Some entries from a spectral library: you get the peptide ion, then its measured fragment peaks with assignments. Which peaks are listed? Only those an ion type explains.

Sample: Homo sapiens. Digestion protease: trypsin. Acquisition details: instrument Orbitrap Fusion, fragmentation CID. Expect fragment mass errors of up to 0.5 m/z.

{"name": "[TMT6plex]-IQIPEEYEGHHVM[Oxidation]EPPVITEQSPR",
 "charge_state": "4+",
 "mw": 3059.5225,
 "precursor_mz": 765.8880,
 "mass_to_charge": [343.3,487.3,562.6,603.8,616.2,646.7,679.3,711.6,717.3,718.5,744.7,750.1,782.1,826.6,830.3,831.8,969.2,1116.3,1117.2],
 "intensity": [15,9,46,9,8,35,100,15,31,9,64,11,15,12,23,25,36,12,21],
 "annotation": ["b1+","y4+","y10++","b13+++","y5+","b14+++","b15+++","b16+++","y6+","y6+ M+1","b17+++","y13++","b11++ or b18+++","y21+++","y7+","b12++","b14++","b17++","y19-H2O++"]}
Assignment confidence: 0.90
Alternatives: [TMT6plex]-IQIP[Oxidation]EEYEGHHVMEPPVITEQSPR - 0.05